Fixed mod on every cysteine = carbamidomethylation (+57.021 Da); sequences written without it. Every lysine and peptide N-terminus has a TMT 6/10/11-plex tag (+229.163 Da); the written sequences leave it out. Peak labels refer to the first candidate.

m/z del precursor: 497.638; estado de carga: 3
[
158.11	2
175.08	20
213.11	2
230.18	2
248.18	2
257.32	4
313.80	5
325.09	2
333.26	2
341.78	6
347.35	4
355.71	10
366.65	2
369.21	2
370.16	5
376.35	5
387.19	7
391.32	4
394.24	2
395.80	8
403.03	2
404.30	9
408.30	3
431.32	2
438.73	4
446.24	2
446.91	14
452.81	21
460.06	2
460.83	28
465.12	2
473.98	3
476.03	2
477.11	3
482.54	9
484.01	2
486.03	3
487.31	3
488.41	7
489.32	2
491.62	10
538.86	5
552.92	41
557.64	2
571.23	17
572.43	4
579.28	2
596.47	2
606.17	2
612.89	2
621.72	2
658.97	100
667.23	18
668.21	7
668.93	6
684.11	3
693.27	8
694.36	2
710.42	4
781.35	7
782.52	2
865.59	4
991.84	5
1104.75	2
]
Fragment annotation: y1 = 175.08, b4²⁺ = 355.71, y3-NH3 = 370.16, y3 = 387.19, y7²⁺ = 391.32, b5²⁺ = 404.30, b6²⁺ = 460.83, parent-H2O³⁺ = 491.62, b8²⁺ = 552.92, y5 = 571.23, y5 iso1 = 572.43, b3-NH3 = 579.28, b10²⁺ = 658.97, y6-NH3 = 667.23, y6-NH3 iso1 = 668.21, b4-NH3 = 693.27, b4-NH3 iso1 = 694.36, b4 = 710.42, y7 = 781.35, y7 iso1 = 782.52, b8 = 1104.75
Candidate sequences:
1. RPLNPLAIPDR - 0.98
Molecular formula: C64[13C]4H116N19[15N]O17 | Backbone bonds with an ion: 5 of 10 | Source protein: E3 ubiquitin-protein ligase RGLG4 (PAPYR_10711, A0ABQ8U5C4) | Species: Paratrimastix pyriformis | Residues the ladder does not order: R1-N4, A7-I8, P9-D10

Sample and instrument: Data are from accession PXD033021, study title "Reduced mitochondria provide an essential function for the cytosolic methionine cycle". The sample analysed here came from Paratrimastix pyriformis. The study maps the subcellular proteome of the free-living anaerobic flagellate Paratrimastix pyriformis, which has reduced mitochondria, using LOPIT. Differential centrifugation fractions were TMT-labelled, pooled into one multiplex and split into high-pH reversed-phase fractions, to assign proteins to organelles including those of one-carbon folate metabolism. Recorded for this sample: material: cells; tmt channels: differential centrifugation subcellular fractions (LOPIT). Digestion: trypsin. The fragmentation method was CID, and the measurements were made on Orbitrap Fusion. Fragments were measured at unit resolution, so match them within 0.5 m/z.